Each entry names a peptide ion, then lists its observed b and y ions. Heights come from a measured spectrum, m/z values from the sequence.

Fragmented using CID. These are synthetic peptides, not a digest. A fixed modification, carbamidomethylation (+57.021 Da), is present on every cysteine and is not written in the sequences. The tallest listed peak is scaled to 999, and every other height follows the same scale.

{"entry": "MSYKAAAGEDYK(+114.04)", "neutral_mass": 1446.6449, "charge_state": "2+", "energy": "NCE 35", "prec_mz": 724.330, "x": [219.080, 261.156, 382.143, 424.219, 434.196, 510.238, 533.762, 539.246, 581.275, 594.255, 615.293, 652.312, 658.810, 668.289, 780.371, 796.347, 867.384, 909.413, 938.421, 1024.440, 1066.516, 1187.504, 1229.580, 1316.612], "relInt": [10, 689, 70, 999, 20, 160, 30, 519, 300, 20, 390, 769, 240, 539, 120, 749, 340, 609, 470, 929, 140, 779, 70, 40], "assignment": ["b2", "y1", "b3", "y2", "y7++", "b4", "y9++", "y3", "b5", "b11++", "y10++", "b6", "y11++", "y4", "b8", "y6", "y7", "b9", "y8", "b10", "y9", "b11", "y10", "y11"]}

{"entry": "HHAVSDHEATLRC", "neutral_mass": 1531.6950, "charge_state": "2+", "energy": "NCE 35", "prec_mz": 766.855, "x": [275.125, 346.162, 445.231, 532.263, 549.281, 620.318, 629.796, 647.290, 677.834, 698.325, 749.361, 784.349, 886.420, 913.391, 984.428, 1001.447, 1088.479, 1187.547, 1258.584], "relInt": [320, 30, 60, 50, 30, 100, 130, 330, 230, 999, 899, 40, 569, 100, 50, 60, 200, 270, 789], "assignment": ["b2", "b3", "b4", "b5", "y4", "y5", "y11++", "b6", "b12++", "y12++", "y6", "b7", "y7", "b8", "b9", "y8", "y9", "y10", "y11"]}

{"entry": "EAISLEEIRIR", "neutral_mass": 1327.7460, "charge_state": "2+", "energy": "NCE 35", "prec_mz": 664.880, "x": [201.087, 288.203, 314.171, 343.719, 401.203, 408.240, 444.304, 464.782, 508.298, 514.287, 557.388, 564.840, 600.359, 643.330, 686.431, 772.372, 815.473, 928.557, 1015.589, 1041.557, 1128.674, 1154.642], "relInt": [77, 123, 31, 108, 123, 31, 77, 77, 292, 15, 522, 261, 999, 61, 230, 61, 169, 77, 154, 184, 15, 215], "assignment": ["b2", "y2", "b3", "y5++", "b4", "y6++", "y3", "y7++", "y8++", "b5", "y4", "y9++", "y10++", "b6", "y5", "b7", "y6", "y7", "y8", "b9", "y9", "b10"]}

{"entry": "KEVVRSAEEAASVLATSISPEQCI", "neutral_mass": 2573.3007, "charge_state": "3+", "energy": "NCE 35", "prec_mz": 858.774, "x": [292.133, 420.191, 450.251, 514.772, 549.234, 550.291, 585.809, 612.383, 629.325, 646.286, 678.859, 699.415, 733.319, 735.402, 770.920, 821.444, 846.403, 864.960, 899.495, 921.502, 933.435, 965.018, 1013.544, 1028.537, 1034.482, 1060.020, 1078.066, 1099.574, 1105.519, 1109.555, 1142.095, 1159.089, 1170.611, 1218.604, 1222.110, 1317.672, 1404.704, 1475.741], "relInt": [60, 40, 10, 70, 10, 90, 110, 20, 170, 420, 549, 30, 529, 689, 559, 629, 40, 50, 40, 739, 190, 999, 20, 20, 160, 10, 240, 20, 180, 20, 639, 20, 20, 180, 40, 30, 40, 20], "assignment": ["y2", "y3", "b8++", "b9++", "y4", "b10++", "b11++", "b5", "b12++", "y5", "b13++", "b6", "y6", "b14++", "b15++", "b16++", "y7", "b17++", "b8", "b18++", "y8", "b19++", "b20++", "b9", "y9", "y20++", "b21++", "b10", "y10", "y21++", "b22++", "y22++", "b11", "y11", "b23++", "y12", "y13", "y14"]}

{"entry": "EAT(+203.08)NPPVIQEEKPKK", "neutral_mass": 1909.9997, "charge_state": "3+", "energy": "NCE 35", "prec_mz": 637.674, "x": [186.634, 201.087, 315.203, 372.261, 379.724, 500.355, 505.214, 549.830, 598.356, 619.257, 629.398, 646.882, 703.904, 882.954, 886.499, 1292.757], "relInt": [10, 10, 10, 20, 60, 30, 70, 10, 80, 70, 40, 999, 330, 90, 10, 20], "assignment": ["y3++", "b2", "y5++", "y3", "y6++", "y4", "b3", "y9++", "y10++", "b4", "y5", "y11++", "y12++", "b14++", "y7", "y11"]}

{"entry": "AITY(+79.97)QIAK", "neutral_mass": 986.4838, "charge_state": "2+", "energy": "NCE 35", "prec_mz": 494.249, "x": [147.113, 185.128, 218.150, 286.176, 402.189, 459.293, 702.322, 770.348, 803.370, 841.386], "relInt": [10, 150, 30, 30, 180, 60, 90, 40, 999, 90], "assignment": ["y1", "b2", "y2", "b3", "y6++", "y4", "y5", "b6", "y6", "b7"]}